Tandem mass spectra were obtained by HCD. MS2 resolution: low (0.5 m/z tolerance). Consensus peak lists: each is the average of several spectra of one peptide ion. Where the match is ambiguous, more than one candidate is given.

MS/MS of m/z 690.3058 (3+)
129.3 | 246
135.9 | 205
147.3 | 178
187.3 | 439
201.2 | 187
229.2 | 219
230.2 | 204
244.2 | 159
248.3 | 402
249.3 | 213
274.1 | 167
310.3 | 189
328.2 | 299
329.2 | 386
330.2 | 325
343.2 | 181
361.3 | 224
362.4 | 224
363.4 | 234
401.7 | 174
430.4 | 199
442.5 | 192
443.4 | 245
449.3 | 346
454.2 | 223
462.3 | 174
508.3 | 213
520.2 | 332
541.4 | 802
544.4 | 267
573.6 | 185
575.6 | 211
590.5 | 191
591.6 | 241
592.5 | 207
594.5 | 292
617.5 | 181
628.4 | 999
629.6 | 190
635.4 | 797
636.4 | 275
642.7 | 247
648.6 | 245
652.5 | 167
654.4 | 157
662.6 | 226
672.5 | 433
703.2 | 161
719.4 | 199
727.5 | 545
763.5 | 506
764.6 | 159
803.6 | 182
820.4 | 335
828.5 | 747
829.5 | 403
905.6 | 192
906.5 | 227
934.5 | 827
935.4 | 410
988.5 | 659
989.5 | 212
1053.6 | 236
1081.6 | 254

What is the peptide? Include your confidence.
1) RYEADQGNFC[+57.0215]TVSSGSYK (0.99)

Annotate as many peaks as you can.
628.4: y6 | 934.5: b8 | 541.4: y5 or b9++ | 635.4: b5 | 828.5: y8 | 988.5: y9 | 727.5: y7 | 763.5: b6 | 935.4: b8 isotope | 829.5: y8 isotope | 449.3: b3 | 820.4: b7 | 636.4: b5 isotope | 1081.6: b9 | 906.5: a8 | 454.2: y4 | 989.5: y9 isotope | 629.6: y6 isotope | 310.3: y2 | 147.3: y1 | 764.6: b6 isotope

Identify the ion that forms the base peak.
The signal at m/z 628.4 is annotated y6: the last 6 residues (SSGSYK), charge 1+.

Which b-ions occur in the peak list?
b3, b5, b6, b7, b8 and b9.

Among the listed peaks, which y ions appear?
y1, y2, y4, y6, y7, y8 and y9.